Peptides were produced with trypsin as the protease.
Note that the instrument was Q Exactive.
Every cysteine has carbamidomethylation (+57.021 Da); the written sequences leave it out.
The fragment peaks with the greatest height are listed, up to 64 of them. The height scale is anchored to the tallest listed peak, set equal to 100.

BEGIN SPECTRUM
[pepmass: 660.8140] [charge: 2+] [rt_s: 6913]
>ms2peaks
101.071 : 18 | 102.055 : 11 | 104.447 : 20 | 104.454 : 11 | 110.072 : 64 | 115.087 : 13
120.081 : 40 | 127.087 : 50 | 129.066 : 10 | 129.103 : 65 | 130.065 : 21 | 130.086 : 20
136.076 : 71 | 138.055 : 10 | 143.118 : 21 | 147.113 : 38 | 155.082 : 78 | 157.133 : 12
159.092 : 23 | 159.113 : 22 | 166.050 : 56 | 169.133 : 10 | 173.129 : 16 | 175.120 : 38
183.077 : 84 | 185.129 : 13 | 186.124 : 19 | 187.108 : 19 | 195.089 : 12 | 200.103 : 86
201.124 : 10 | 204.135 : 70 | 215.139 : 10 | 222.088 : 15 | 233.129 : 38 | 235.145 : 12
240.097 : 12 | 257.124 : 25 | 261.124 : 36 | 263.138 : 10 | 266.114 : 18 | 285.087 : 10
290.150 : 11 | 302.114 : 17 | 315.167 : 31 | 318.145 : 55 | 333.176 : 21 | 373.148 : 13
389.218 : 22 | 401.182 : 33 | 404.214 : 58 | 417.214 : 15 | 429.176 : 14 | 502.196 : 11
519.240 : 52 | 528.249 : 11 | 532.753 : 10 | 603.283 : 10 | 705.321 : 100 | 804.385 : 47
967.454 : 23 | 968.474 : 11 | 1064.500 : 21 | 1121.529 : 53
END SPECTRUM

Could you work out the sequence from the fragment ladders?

Precursor at m/z 660.8140 and 2+, hence neutral mass 1319.613 Da.

Reading the y ions from the C-terminus, with water plus a proton (19.018) as the start:
y1 147.113: +128.095 = K
y2 204.135: +57.022 = G
y3 333.176: +129.041 = E
y4 404.214: +71.038 = A
y5 519.240: +115.026 = D
y6 705.321: +186.081 = W
y7 804.385: +99.064 = V
y8 967.454: +163.069 = Y
y9 1064.500: +97.046 = P
y10 1121.529: +57.029 = G
How far from the last y ion to MH+? 199.09 = tentatively A + Q, order unknown

b ions, from the N-terminus, starting at a proton (1.007):
b2 200.103: +199.096 = tentatively A + Q, order unknown
b3 257.124: +57.021 = G

Together the steps give [199.096]GPYVWDAEGK, with each open stretch written as its mass.

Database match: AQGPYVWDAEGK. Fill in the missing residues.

199.096: AQ, 199.096 by calculation
The peptide's calculated mass is 1319.615 Da.

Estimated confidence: very strong, 99%
Peak labels: [(705.321, "y6"), (200.103, "b2"), (183.077, "b2-NH3"), (155.082, "GP internal"), (136.076, "Imm-Y"), (204.135, "y2"), (129.103, "y1-H2O"), (404.214, "y4"), (318.145, "GPY internal"), (1121.529, "y10"), (519.240, "y5"), (127.087, "GP-CO internal"), (804.385, "y7"), (147.113, "y1"), (233.129, "PY-CO internal"), (261.124, "PY internal"), (401.182, "VWD internal"), (315.167, "y3-H2O"), (257.124, "b3"), (967.454, "y8"), (159.092, "Imm-W"), (333.176, "y3"), (1064.500, "y9"), (130.086, "y1-NH3"), (187.108, "y2-NH3"), (186.124, "y2-H2O"), (101.071, "Imm-Q"), (302.114, "WD internal"), (417.214, "GPYV internal"), (373.148, "WDA internal"), (240.097, "b3-NH3"), (235.145, "YV-CO internal"), (102.055, "Imm-E"), (502.196, "WDAE internal"), (532.753, "y9 2+"), (263.138, "YV internal")]